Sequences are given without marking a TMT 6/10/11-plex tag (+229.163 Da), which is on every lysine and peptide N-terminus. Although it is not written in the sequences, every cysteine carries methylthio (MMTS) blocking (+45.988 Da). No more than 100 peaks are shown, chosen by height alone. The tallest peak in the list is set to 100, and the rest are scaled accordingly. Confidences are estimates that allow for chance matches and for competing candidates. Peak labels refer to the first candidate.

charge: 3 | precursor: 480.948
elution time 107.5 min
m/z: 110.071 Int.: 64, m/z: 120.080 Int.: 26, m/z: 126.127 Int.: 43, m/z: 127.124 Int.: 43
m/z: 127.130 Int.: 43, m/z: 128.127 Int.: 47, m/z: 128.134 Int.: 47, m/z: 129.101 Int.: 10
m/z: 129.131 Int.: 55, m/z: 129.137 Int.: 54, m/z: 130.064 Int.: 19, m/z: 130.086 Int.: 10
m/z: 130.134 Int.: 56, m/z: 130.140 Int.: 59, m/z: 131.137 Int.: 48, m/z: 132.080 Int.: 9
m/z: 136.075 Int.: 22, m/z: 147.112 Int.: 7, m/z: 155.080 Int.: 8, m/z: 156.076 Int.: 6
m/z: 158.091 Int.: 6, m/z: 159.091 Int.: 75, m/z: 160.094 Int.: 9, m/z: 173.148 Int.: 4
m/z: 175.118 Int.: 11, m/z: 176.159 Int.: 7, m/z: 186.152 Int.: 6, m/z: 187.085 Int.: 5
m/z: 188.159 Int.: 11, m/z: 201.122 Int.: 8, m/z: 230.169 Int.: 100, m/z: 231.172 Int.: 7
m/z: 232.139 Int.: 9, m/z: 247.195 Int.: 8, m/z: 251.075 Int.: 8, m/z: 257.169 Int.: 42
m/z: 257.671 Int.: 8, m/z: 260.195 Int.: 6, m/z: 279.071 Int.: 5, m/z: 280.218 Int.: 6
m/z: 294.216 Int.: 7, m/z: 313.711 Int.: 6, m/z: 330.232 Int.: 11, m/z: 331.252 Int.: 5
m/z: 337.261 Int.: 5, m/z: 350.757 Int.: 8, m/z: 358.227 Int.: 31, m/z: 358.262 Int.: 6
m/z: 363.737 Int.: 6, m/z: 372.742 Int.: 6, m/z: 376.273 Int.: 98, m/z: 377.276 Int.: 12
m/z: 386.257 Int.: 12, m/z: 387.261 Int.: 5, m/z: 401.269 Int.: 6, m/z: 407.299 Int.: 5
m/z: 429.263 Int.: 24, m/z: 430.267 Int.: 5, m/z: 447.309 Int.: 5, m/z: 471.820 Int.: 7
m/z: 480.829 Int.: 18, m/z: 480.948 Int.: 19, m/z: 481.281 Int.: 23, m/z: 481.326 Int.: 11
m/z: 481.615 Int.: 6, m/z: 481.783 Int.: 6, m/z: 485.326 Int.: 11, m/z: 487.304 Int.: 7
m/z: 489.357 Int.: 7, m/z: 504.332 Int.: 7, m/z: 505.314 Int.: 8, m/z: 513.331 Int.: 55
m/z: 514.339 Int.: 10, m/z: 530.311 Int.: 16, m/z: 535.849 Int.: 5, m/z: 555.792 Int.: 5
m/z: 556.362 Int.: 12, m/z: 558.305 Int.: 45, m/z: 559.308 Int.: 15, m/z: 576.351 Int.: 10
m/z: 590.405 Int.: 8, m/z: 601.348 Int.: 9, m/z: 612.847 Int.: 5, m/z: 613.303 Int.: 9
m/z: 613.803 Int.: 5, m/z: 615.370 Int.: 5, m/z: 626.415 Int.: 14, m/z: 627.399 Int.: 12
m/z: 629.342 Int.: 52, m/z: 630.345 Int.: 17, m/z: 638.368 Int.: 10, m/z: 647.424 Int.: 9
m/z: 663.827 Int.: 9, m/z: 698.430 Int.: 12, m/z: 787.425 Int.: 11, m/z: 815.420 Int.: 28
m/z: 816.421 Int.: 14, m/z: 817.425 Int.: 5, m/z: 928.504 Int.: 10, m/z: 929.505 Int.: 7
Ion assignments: y1 +K 376.273, y2 +H 513.331, y2 2+ 257.169, y3 +L 626.415, y3 2+ 313.711, b1 +Q 358.227, b2 +A 429.263, b3 +E 558.305, b4 +A 629.342, b5 +W 815.420, b6 +L 928.504, y1-H2O 358.262, a1 330.232, a2 401.269, a3 530.311, a4 601.348, a5 787.425, precursor 3+ 480.948, H immonium 110.071, W immonium 159.091, cleaved tag 230.169, tag reporter 126.127, tag reporter 127.124, tag reporter 127.130, tag reporter 128.127, tag reporter 128.134, tag reporter 129.131, tag reporter 129.137, tag reporter 130.134, tag reporter 130.140, tag reporter 131.137, W immonium isotope 160.094, cleaved tag isotope 231.172, y2 2+ isotope 257.671, y1 isotope 377.276, b2 isotope 430.267, precursor 3+ isotope 481.281, precursor 3+ 2nd isotope 481.615, y2 isotope 514.339, b3 isotope 559.308, b4 isotope 630.345, b5 isotope 816.421, b5 2nd isotope 817.425, b6 isotope 929.505
Peptide: QAEAWLHK [firm]
Modified residues: only the fixed ones
Molecular formula: C61[13C]8H107N15[15N]2O16
Calculated mass: 1439.8291 Da
Intensity explained: 74%
Backbone bonds with an ion: 7 of 7
Protein match: Elongation factor Ts, mitochondrial (Tsfm, Q9QYU2)
Precursor neutral mass: 1439.822 Da
Order taken from the database: none

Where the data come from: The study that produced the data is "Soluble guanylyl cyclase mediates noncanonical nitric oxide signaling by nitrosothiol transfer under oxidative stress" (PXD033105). The study covers Mus musculus and Rattus norvegicus. Proteolytic enzyme: trypsin. Acquisition instrument: Q Exactive HF.